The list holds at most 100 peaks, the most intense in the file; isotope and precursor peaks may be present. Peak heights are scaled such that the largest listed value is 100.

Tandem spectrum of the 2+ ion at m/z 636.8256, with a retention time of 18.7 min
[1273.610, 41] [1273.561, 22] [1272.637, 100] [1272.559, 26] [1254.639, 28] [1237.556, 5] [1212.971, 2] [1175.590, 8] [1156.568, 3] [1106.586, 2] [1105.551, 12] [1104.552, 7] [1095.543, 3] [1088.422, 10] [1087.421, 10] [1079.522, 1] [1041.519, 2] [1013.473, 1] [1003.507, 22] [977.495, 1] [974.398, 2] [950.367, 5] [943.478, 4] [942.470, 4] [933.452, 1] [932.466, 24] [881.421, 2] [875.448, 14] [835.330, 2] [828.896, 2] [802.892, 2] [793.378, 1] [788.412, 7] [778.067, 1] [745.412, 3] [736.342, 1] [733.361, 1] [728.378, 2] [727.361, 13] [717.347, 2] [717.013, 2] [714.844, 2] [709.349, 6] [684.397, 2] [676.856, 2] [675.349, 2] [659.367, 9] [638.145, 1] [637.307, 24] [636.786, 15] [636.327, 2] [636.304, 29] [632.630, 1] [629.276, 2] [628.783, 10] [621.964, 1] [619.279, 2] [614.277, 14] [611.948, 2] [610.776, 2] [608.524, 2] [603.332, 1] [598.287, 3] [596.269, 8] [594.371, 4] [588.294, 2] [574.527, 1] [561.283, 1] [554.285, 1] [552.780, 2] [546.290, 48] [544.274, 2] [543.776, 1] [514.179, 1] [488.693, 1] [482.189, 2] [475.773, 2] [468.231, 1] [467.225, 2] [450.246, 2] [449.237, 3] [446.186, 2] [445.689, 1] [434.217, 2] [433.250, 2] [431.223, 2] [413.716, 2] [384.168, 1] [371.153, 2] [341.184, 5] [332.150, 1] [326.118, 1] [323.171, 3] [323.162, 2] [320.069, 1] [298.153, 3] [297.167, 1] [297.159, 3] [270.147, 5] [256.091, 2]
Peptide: PATAGSEIPGGSTK
Estimated probability: 0.99
Other candidates: none found
Formula: C53H89N15O21 | Monoisotopic mass: 1271.6357 Da | Share of listed intensity explained: 46% | Protein match: Tight junction protein 2 (Tjp2, Q9Z0U1) | Position in protein: 997-1010 | Termini: one end was not made by the enzyme | Order not shown by the fragments: G10-K14
Peak annotations:
y5	449.237
y6	546.290
y7	659.367
y8	788.412
y9	875.448
y10	932.466
y11	1003.507
y12	1104.552
y12²⁺	552.780
y13	1175.590
y13²⁺	588.294
b3	270.147
b4	341.184
b7	614.277
b8	727.361
y5-H2O	431.223
y12-H2O²⁺	543.776
y12-NH3²⁺	544.274
b4-H2O	323.171
b6-H2O	467.225
b7-H2O	596.269
b8-H2O	709.349
prec	1272.637

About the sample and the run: The sample was sourced from Mus musculus. Sample details: material: bone marrow myeloma cells; treatment: immunoprecipitation with anti-YBX1 antibody; extract: YBX1 immunoprecipitate, in-gel trypsin digest. The peptides result from digestion with trypsin. Recorded with CID fragmentation (instrument: Q Exactive HF).